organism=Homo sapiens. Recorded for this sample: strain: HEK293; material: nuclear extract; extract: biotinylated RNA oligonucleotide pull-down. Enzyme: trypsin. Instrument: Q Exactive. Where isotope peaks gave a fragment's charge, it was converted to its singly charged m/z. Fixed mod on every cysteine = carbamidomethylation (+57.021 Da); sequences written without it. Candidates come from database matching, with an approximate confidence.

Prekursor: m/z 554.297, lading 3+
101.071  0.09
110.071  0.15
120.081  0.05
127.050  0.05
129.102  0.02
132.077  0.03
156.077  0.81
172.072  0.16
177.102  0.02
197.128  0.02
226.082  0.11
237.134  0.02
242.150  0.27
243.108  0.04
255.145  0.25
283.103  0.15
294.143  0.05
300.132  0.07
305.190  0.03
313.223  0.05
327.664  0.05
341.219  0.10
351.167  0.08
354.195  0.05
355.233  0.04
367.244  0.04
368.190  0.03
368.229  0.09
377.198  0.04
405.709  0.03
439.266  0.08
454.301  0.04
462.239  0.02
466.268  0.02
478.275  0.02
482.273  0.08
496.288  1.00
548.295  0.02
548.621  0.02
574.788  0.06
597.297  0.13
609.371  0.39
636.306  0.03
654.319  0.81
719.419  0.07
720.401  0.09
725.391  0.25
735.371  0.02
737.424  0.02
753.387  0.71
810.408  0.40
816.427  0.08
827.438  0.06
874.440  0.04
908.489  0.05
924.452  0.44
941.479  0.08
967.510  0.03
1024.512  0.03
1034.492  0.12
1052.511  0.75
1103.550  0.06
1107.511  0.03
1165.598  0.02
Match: RPLDDGVGNQLGALVH
Confidence: 99%
Chemical formula: C71H117N23O23
Backbone bonds with an ion: 13 of 15
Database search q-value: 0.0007
Precursor neutral mass: 1659.869 Da
Termini: one end was not made by the enzyme
Order not shown by the fragments: R1-L3
Ions assigned: Q immonium at 101.071, H immonium at 110.071, y1 at 156.077, GN internal at 172.072, b2-17 at 237.134, QL internal at 242.150, NQ internal at 243.108, y2 at 255.145, GNQ internal at 300.132, y6^2+ at 305.190, b6^2+ at 327.664, GALV internal at 341.219, LGAL internal at 355.233, b3 at 367.244, b7-18^2+ at 368.190, y3 at 368.229, b7^2+ at 377.198, b8^2+ at 405.709, y4 at 439.266, b4 at 482.273, y5 at 496.288, parent-18^3+ at 548.295, parent-17^3+ at 548.621, b11-17^2+ at 574.788, b5 at 597.297, y6 at 609.371, b6-18 at 636.306, b6 at 654.319, y7-17 at 720.401, a7 at 725.391, b7-18 at 735.371, y7 at 737.424, b7 at 753.387, b8 at 810.408, y9 at 908.489, b9 at 924.452, a10 at 1024.512, b10-18 at 1034.492, b10 at 1052.511, b11 at 1165.598